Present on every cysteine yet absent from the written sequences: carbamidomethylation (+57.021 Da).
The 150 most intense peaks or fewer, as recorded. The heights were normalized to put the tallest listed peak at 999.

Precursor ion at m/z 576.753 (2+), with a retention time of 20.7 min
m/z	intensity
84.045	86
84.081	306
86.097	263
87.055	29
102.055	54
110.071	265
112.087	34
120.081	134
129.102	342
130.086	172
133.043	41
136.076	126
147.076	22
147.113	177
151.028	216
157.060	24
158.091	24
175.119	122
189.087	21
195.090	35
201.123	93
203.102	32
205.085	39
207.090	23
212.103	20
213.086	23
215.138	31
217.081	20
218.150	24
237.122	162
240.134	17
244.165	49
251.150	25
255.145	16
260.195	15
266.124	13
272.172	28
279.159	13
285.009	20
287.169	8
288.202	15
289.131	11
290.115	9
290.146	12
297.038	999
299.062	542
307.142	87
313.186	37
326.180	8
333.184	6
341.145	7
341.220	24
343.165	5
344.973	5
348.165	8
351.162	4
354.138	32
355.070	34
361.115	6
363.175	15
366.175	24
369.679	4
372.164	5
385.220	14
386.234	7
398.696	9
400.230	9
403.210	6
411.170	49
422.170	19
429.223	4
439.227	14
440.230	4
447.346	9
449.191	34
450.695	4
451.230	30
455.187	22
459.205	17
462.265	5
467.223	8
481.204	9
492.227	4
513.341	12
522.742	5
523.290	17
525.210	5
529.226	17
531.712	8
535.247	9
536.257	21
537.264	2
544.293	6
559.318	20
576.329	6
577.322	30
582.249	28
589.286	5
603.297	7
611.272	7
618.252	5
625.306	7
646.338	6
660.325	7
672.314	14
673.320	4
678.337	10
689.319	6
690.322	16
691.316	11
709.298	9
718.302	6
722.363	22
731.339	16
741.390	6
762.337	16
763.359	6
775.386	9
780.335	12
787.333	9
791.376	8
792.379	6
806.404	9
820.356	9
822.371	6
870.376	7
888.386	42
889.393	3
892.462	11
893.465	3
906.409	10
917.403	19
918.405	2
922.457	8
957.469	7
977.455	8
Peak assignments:
y1 +K 147.113
y2 +C 307.142
y3 +D 422.170
y4 +L 535.247
y5 +H 672.314
y6 +D 787.333
y7 +T 888.386
b5 618.252
b6 +L 731.339
b6 2+ 366.175
y1-H2O 129.102
y1-NH3 130.086
y2-H2O 289.131
y2-NH3 290.115
y7-H2O 870.376
a2 237.122
TDH internal 354.138
TDHL internal 467.223
DHLD internal 481.204
imm(K-NH3) 84.081
imm(L/I) 86.097
imm(H) 110.071
imm(C(cam)) 133.043
imm(Y) 136.076
y5 isotope 673.320
y7 isotope 889.393
Best candidate: TYTDHLDCK
Conf.: secure
Modified residues: only the fixed ones
Calculated monoisotopic mass: 1151.4917 Da
Explained intensity: 37%
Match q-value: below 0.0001
Protein match: Proteasome assembly chaperone 2 (G4V7G3)
Location: 169-177
Observed mass: 1151.491 Da
Order not fixed by the main ion series: T1-Y2

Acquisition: Sample species: Schistosoma mansoni. The sample: material: male posterior third (back end); time: adult, 45 days after mouse infection; sex: male. Digestion enzyme: trypsin.